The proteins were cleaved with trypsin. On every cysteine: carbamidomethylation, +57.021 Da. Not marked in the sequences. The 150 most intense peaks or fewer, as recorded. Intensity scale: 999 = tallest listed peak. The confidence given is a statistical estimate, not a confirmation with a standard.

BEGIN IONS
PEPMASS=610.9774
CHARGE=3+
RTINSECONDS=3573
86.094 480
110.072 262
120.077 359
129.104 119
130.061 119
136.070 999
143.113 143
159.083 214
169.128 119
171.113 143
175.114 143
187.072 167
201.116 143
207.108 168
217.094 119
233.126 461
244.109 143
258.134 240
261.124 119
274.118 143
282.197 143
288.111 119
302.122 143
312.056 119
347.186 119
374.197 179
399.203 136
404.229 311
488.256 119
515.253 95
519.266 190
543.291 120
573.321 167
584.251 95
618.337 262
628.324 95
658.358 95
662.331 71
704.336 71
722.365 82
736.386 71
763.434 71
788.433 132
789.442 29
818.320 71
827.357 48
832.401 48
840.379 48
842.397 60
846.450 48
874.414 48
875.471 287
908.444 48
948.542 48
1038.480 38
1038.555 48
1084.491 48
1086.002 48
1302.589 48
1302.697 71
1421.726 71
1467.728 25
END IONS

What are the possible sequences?
M[Oxidation]IIGGFSAYSGIVDWAK
Probability: 99%

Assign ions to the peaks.
* 86.09 = imm L/I
* 233.13 = a2
* 404.23 = y3
* 875.47 = y8
* 618.34 = y5
* 519.27 = y4
* 374.20 = b3
* 201.12 = y2-NH3
* 788.43 = y7
* 261.12 = b2
* 129.10 = y1-H2O
* 488.26 = b5
* 658.36 = b7-CH4SO
* 722.37 = b7
* 704.34 = b7-H2O
* 1038.56 = y9
* 789.44 = y7 iso1

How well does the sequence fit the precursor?
The m/z should be 610.9747 in theory, so the error is +4.5 ppm.

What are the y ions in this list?
y3, y4, y5, y7, y8 and y9.

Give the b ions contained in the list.
b2, b3, b5 and b7.

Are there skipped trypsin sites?
Missed cleavages: none.